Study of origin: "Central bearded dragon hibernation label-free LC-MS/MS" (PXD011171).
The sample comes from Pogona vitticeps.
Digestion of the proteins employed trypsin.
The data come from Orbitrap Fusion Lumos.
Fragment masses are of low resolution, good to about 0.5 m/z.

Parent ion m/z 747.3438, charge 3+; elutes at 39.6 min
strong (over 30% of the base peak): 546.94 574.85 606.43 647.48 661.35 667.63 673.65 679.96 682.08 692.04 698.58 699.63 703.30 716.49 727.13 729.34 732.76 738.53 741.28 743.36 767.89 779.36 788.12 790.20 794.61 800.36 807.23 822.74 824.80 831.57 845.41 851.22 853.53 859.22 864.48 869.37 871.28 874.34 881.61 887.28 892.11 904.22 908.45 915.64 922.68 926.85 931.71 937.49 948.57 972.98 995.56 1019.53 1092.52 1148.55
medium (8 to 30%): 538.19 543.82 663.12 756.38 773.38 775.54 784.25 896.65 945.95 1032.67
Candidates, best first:
  STHLHAVSDAEPNSGMAVTC(cam)R	good, 90%
Formula: C90H146N30O33S2
Calculated monoisotopic mass: 2239.0110 Da
Error: -0.6 ppm
Bonds covered: 8 of 20
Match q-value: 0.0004
Protein: 2-(3-amino-3-carboxypropyl)histidine synthase subunit 2 (DPH2, A0A6J0SYU7)
Residues: 405-425
Protein's organism: Pogona vitticeps
Neutral mass: 2239.010 Da
Peak identities: 538.19 is y10-H2O++ or y10-NH3++ | 546.94 is y10++ | 574.85 is b11++ | 606.43 is y5 | 794.61 is y7 | 853.53 is b17++ | 881.61 is y8 | 948.57 is b9 | 995.56 is y9 | 1019.53 is b10 | 1092.52 is y10 | 1148.55 is b11